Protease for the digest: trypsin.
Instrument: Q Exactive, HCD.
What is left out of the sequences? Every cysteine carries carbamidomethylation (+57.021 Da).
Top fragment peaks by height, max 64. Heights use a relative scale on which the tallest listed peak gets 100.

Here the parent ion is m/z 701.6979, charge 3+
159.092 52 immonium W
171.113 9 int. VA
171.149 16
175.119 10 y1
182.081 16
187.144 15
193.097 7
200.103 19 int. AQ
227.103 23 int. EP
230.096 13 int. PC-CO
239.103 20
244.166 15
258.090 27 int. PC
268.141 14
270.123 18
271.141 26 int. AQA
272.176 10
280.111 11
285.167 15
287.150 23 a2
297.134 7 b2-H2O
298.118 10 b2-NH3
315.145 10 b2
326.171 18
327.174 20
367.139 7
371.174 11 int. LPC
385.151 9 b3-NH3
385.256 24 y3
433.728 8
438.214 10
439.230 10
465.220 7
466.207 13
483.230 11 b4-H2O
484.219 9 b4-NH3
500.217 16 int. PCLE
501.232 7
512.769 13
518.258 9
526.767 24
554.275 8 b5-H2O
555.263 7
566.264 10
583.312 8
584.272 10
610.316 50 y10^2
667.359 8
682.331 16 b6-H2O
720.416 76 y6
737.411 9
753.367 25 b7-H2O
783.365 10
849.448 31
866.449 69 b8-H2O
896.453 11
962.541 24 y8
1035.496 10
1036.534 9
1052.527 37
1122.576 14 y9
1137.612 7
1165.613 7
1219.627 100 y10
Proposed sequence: QWSVAQALPCLEPTHPLR 90%
Modified residues: only the fixed ones
Monoisotopic mass: 2102.0731 Da
Share of listed intensity explained: 59%
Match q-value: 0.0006
Neutral mass: 2102.072 Da
Stretches of unproven order: Q1-W2, S3-L8, L11-E12, P13-H15, P16-L17